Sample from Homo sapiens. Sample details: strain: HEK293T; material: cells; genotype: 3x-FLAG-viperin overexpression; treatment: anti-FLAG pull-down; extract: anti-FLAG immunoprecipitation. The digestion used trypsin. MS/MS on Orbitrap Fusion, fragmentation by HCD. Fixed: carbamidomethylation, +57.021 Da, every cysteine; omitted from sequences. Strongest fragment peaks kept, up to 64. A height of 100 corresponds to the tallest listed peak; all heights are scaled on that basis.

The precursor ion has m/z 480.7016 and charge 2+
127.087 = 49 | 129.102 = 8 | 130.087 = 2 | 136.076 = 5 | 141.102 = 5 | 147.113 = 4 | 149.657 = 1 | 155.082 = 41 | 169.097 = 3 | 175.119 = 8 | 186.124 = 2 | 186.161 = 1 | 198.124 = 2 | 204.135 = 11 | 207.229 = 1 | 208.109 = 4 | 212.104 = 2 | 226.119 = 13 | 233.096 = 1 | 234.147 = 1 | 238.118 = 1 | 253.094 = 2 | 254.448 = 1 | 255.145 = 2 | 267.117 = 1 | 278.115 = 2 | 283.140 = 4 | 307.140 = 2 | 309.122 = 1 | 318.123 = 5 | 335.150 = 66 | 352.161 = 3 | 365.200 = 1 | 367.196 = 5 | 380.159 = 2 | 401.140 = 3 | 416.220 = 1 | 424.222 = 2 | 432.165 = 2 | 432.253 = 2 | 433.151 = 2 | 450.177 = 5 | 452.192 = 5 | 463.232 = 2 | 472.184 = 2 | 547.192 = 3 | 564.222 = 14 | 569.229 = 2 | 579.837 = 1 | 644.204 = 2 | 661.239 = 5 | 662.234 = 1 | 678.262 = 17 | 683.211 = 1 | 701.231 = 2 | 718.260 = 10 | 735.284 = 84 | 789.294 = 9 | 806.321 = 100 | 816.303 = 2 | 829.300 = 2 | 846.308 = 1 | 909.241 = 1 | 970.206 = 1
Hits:
- GPAGNNDCR, probability 99%
Chemical formula: C35H57N15O15S
Precursor error: +0.7 ppm
Intensity explained: 85%
Cleavages seen: 8 of 8
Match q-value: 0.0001
From protein: Serine/arginine-rich splicing factor 1 (SRSF1, Q07955)
Residues: 9-17
Neutral mass: 959.389 Da
Residues whose order the peaks leave open: none
Interpreted peaks: 127.087 -> a2 | 141.102 -> internal-PA-CO | 155.082 -> b2 | 169.097 -> internal-PA | 175.119 -> y1 | 198.124 -> a3 | 208.109 -> b3-H2O | 226.119 -> b3 | 255.145 -> a4 | 283.140 -> b4 | 318.123 -> y2-NH3 | 335.150 -> y2 | 380.159 -> b5-NH3 | 401.140 -> internal-GNND | 432.165 -> y3-H2O | 433.151 -> y3-NH3 | 450.177 -> y3 | 452.192 -> y8^2+ | 472.184 -> prec-NH3^2+ | 547.192 -> y4-NH3 | 564.222 -> y4 | 569.229 -> internal-PAGNND | 661.239 -> y5-NH3 | 678.262 -> y5 | 718.260 -> y6-NH3 | 735.284 -> y6 | 789.294 -> y7-NH3 | 806.321 -> y7